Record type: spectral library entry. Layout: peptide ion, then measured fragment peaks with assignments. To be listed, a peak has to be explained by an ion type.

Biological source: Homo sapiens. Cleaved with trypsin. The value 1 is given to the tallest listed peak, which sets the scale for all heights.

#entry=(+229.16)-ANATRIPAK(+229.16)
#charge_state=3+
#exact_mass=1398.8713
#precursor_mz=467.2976
mz           Relative     annotation
112.087      0.09         Imm-R-NH3
230.170      0.81         whole tag
272.686      0.15         y3^2+
273.212      0.06         a1
301.206      0.09         b1
372.221      0.45         b5^2+
376.275      0.76         y1
415.248      0.17         b2
447.312      0.37         y2
458.291      0.08         a3
461.291      0.03         precursor-H2O^3+
486.286      0.26         b3
493.319      0.03         y7^2+
544.365      1.00         y3
550.342      0.07         y8^2+
569.324      0.03         b4-H2O
587.335      0.13         b4
657.448      0.17         y4
726.407      0.32         b5-NH3
839.493      0.07         b6-NH3
Confidence in the match: 99%

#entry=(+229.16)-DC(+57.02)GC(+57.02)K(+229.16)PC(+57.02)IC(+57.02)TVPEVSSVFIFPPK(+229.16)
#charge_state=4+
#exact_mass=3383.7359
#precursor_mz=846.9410
mz           Relative     annotation
120.081      0.36         Imm-F
133.043      0.03         Imm-C(cam)
199.107      0.10         int. PE-CO
217.133      0.06         int. FP-CO
227.102      0.36         int. PE
230.170      0.25         whole tag
233.164      0.08         int. FI-CO
237.167      0.07         y2^2+
245.128      0.05         int. FP
247.143      0.04         int. VF
261.159      0.05         int. FI
285.693      0.33         y3^2+
298.175      0.05         int. TVP
326.170      0.18         int. VPE
345.195      0.04         b1
376.274      0.84         y1
413.201      0.06         int. PEVS
473.327      0.70         y2
540.271      0.24         b5^2+
552.368      0.05         y3-H2O
570.379      1.00         y3
668.812      0.09         b7^2+
717.447      0.35         y4
725.355      0.12         b8^2+
805.367      0.15         b9^2+
830.533      0.05         y5
855.892      0.40         b10^2+
896.421      0.22         b11-H2O^2+
905.426      0.94         b11^2+
977.596      0.03         y6
1018.471     0.12         b13^2+
1018.972     0.17         b13^2+ M+1
1067.999     0.05         b14^2+
1079.533     0.05         b5
1146.032     0.11         b16-H2O^2+
Confidence in the match: 99%